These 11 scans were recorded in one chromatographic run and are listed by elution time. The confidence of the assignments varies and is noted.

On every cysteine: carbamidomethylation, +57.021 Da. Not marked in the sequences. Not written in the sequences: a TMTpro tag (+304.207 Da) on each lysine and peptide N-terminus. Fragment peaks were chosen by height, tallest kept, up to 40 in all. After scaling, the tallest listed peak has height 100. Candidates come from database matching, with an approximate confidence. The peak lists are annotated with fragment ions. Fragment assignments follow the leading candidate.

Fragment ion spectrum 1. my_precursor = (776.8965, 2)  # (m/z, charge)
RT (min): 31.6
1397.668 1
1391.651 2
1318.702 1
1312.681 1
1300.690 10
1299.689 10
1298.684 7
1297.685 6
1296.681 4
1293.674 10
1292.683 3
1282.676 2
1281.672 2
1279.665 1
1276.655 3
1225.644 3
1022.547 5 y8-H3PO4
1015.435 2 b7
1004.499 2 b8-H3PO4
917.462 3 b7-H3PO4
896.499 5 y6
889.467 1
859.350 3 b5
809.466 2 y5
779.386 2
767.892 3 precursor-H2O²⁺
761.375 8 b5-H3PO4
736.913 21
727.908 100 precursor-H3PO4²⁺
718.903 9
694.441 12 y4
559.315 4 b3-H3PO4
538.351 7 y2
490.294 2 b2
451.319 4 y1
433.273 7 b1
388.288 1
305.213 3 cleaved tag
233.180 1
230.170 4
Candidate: QGS(ph)SDGVSK
Assignment confidence: 98%
Alternative assignments: none in contention
Species: Homo sapiens

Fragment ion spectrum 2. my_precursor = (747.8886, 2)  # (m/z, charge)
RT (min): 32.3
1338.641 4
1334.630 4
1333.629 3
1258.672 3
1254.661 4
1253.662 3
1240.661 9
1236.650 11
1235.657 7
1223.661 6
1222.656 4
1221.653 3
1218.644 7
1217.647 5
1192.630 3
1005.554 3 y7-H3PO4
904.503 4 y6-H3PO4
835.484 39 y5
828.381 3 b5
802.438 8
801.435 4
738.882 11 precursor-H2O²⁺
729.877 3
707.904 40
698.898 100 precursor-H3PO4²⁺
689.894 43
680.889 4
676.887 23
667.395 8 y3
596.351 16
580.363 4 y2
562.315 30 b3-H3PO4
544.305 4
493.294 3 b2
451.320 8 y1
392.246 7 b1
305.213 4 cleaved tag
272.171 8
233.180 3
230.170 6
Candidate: STS(ph)PASEK
Assignment confidence: 99%
Alternative assignments: none in contention
Species: Homo sapiens

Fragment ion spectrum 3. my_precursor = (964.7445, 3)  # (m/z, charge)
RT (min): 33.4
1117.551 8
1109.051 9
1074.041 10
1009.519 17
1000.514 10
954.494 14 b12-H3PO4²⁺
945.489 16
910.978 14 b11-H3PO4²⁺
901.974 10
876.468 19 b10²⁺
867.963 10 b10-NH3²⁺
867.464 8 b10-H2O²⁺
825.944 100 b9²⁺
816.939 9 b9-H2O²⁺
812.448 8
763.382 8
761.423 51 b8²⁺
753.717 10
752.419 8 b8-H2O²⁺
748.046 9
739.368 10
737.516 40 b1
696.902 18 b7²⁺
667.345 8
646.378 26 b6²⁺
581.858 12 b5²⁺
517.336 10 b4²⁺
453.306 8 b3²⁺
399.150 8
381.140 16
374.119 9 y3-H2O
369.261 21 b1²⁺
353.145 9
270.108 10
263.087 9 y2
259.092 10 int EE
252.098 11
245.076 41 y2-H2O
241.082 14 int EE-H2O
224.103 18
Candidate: KPAQEETEETS(ph)SQES(ph)AEED
Assignment confidence: 55%
Alternative assignments: KPAQEETEET(ph)SSQES(ph)AEED (20%); KPAQEETEETSS(ph)QES(ph)AEED (15%)
Species: Homo sapiens

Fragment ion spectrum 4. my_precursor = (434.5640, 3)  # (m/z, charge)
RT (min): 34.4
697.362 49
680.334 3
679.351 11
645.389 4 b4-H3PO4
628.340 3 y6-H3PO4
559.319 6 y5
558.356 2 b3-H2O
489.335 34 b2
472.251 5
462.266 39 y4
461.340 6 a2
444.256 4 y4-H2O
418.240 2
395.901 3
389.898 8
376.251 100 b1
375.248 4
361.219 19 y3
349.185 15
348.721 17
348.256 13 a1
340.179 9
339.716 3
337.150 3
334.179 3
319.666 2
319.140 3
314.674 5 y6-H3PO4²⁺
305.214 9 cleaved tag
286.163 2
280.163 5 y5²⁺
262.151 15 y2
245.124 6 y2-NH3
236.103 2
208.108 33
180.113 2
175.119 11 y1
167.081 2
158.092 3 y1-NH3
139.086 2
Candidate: AISS(ph)PTVSR
Assignment confidence: 90%
Alternative assignments: AIS(ph)SPTVSR (10%)
Species: Homo sapiens

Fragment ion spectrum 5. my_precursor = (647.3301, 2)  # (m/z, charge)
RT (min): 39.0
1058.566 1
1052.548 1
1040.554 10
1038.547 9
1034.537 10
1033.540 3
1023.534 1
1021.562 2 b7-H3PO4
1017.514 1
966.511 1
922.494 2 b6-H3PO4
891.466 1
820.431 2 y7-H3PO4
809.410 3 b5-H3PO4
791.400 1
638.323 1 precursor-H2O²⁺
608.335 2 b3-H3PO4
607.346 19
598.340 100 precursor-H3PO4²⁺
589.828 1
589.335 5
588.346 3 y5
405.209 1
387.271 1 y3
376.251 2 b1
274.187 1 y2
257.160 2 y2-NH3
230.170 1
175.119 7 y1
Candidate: AYS(ph)NSIVR
Assignment confidence: 98%
Alternative assignments: none in contention
Species: Homo sapiens

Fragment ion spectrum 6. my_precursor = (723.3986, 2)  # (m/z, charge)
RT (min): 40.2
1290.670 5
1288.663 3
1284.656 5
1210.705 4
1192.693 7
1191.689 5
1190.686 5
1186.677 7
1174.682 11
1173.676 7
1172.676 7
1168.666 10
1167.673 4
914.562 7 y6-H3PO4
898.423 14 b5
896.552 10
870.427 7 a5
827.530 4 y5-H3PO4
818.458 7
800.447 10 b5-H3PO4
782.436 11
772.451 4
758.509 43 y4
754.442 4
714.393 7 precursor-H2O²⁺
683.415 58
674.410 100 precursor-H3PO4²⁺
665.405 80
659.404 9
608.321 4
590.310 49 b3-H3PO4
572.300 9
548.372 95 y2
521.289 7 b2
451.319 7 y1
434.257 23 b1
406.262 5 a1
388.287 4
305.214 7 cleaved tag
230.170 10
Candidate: ESS(ph)PLPK
Assignment confidence: 99%
Alternative assignments: none in contention
Species: Homo sapiens

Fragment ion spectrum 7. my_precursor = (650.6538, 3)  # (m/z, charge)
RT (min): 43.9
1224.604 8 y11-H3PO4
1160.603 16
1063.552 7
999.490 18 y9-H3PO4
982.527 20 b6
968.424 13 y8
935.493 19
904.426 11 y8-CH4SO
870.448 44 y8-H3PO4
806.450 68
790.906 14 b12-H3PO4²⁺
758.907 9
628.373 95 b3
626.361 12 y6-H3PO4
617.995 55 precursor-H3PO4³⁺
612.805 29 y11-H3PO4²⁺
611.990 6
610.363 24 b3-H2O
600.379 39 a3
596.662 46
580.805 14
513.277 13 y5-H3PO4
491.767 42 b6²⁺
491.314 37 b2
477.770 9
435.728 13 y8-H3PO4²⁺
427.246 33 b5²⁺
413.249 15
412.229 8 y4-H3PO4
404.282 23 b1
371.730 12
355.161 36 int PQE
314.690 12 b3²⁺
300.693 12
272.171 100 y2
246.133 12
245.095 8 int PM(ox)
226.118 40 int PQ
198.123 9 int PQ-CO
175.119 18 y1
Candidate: VSHPQEPM(ox)LTAS(ph)PR
Assignment confidence: 98%
Alternative assignments: none in contention
Species: Homo sapiens

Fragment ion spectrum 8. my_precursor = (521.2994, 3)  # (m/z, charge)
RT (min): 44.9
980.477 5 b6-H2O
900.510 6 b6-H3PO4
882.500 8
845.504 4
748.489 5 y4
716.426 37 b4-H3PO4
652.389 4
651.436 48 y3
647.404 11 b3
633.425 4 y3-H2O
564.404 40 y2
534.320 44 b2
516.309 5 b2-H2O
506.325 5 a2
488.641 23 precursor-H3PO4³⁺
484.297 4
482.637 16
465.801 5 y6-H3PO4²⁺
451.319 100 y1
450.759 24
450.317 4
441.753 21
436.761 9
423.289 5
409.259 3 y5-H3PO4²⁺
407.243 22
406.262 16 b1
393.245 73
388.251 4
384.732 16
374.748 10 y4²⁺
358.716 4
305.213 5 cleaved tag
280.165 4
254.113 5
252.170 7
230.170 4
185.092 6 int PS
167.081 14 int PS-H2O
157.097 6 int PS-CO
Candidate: TQLS(ph)PSIK
Assignment confidence: 99%
Alternative assignments: none in contention
Species: Homo sapiens

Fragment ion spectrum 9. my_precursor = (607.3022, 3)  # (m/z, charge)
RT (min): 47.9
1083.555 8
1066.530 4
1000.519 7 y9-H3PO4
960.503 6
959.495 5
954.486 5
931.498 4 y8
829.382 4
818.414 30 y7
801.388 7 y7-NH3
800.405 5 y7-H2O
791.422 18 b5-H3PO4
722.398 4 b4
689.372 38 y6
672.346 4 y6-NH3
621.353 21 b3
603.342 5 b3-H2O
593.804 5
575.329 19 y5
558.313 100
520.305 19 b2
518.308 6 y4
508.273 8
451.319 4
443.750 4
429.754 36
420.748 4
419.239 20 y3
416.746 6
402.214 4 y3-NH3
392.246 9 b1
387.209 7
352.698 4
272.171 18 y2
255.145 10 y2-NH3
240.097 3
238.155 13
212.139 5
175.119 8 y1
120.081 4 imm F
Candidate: SQTTS(ph)LENGVFPR
Assignment confidence: 95%
Alternative assignments: SQTT(ph)SLENGVFPR (5%)
Species: Homo sapiens

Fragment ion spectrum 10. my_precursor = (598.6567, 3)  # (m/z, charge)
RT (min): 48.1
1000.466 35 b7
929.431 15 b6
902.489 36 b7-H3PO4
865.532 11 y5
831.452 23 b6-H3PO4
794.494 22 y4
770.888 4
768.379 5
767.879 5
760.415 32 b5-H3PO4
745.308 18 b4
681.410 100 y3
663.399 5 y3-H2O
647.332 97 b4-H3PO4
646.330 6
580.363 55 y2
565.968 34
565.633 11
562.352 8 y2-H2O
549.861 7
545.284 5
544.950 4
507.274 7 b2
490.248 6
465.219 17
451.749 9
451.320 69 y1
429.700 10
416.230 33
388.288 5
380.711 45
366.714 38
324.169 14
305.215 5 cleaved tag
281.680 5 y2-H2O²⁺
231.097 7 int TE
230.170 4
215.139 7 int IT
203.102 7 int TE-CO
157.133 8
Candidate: SDGT(ph)IAAITEK
Assignment confidence: 90%
Alternative assignments: S(ph)DGTIAAITEK (5%)
Species: Homo sapiens

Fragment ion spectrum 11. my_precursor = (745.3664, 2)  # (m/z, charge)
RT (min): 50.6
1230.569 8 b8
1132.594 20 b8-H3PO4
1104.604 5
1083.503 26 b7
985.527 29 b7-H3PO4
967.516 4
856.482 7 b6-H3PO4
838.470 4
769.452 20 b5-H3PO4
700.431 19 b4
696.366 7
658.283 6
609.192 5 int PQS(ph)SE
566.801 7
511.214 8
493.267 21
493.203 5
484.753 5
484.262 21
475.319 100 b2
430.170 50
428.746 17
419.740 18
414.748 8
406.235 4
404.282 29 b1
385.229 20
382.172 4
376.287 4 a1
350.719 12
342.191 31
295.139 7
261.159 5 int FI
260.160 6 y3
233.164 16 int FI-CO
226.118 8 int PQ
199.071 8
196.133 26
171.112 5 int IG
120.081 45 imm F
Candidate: VAPQS(ph)SEFIGA
Assignment confidence: 90%
Alternative assignments: VAPQSS(ph)EFIGA (10%)
Species: Homo sapiens

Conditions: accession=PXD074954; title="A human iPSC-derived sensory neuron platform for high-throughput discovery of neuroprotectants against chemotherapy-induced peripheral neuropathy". In terms of species, the sample is from Homo sapiens. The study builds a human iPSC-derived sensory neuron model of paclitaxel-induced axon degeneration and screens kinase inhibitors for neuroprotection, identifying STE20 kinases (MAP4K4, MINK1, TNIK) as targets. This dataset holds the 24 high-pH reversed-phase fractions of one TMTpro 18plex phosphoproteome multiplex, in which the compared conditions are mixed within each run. Sample conditions: run type: fraction series; extract: Fe-NTA phosphopeptide enrichment; fraction: 14. The proteins had been digested by trypsin. Setup: Orbitrap Ascend, HCD.